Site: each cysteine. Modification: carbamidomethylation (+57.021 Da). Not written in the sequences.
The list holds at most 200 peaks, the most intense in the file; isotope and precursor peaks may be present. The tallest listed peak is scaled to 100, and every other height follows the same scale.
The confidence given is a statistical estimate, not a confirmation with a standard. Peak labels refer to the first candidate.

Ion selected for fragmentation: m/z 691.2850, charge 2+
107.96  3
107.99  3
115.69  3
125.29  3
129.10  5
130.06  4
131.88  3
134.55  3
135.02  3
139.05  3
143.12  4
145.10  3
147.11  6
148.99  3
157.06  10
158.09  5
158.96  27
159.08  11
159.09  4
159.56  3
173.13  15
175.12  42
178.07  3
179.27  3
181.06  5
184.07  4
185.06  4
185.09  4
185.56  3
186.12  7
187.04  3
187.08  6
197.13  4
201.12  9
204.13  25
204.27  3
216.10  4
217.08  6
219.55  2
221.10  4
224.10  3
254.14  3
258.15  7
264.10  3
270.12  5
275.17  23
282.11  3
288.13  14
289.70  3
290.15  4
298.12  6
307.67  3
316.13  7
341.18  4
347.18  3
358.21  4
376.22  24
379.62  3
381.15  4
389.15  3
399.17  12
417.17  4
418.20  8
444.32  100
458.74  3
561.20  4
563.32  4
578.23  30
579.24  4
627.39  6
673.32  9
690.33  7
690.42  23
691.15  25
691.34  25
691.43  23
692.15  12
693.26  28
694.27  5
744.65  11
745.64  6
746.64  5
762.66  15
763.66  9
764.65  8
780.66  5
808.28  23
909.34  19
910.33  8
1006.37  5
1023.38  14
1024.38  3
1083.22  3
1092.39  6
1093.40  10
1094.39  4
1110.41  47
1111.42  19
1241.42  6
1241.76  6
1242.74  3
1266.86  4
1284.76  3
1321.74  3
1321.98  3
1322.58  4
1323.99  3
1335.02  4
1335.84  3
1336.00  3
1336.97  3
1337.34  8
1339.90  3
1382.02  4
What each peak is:
ion	m/z
y1	175.12
y2	290.15
y3	418.20
y4	578.23
y5	693.26
y6	808.28
y7	909.34
y8	1023.38
y9	1110.41
b2	159.08
y1-17	158.09
y9-18	1092.39
b4-18	341.18
int. GIS	258.15
y4 M+1	579.24
y5 M+1	694.27
y8 M+1	1024.38
y9 M+1	1111.42
Rank 1: TGISNTDDCQDR
Match confidence: 0.99
Competing matches: none close
Modified residues: only the fixed ones
Elemental formula: C51H84N18O25S
Theoretical neutral mass: 1380.5576 Da
Explained intensity: 28%
From protein: Alkylglycerone-phosphate synthase (MGAL_10B028680, A0A8B6D7H3)
Residues the ladder does not order: T1-G2

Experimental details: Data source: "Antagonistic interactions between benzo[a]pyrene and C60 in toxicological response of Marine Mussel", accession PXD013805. Sample source (organism): Mytilus galloprovincialis. Experimental condition: material: digestive gland. Enzyme used for proteolysis: trypsin. Which instrument? LTQ Orbitrap Velos.